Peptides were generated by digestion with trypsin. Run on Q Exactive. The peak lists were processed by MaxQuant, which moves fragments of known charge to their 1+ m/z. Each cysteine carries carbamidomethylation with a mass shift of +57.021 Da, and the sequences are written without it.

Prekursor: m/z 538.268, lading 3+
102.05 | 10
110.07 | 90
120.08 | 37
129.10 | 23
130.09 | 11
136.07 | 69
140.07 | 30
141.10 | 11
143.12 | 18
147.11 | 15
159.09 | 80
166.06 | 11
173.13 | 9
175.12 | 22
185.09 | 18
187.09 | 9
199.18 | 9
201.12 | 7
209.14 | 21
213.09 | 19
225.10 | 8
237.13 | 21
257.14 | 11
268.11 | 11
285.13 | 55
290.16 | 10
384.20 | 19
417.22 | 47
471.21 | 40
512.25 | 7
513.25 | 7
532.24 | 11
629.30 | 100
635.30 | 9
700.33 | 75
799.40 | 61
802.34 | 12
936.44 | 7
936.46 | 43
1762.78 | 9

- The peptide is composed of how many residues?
  Peptide length = 13 residues.

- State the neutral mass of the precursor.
  Mass (neutral) 1611.782 Da, computed as (m/z − 1.00728) × 3.

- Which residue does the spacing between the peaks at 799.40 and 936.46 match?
  Observed 137.06, residue mass 137.06, matched to histidine (H).

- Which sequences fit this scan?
  ETIWFHVAPDNQR
P(correct): 0.99

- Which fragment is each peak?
  - 175.12: y1
- 417.22: y3
- 532.24: y4
- 629.30: y5
- 700.33: y6
- 799.40: y7
- 936.46: y8
- 635.30: y10^2
- 213.09: b2-18
- 512.25: b4-18
- 102.05: a1
- 209.14: int(HV-28)
- 237.13: int(HV)
- 257.14: int(FH-28)
- 285.13: int(FH)
- 384.20: int(FHV)
- 471.21: int(WFH)
- 110.07: imm. H
- 120.08: imm. F
- 159.09: imm. W

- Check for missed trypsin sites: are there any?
  It has none.

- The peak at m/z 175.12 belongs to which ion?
  m/z 175.12, ion y1, the last residue (R), charge 1+.

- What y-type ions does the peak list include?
  y1, y3, y4, y5, y6, y7, y8 and y10.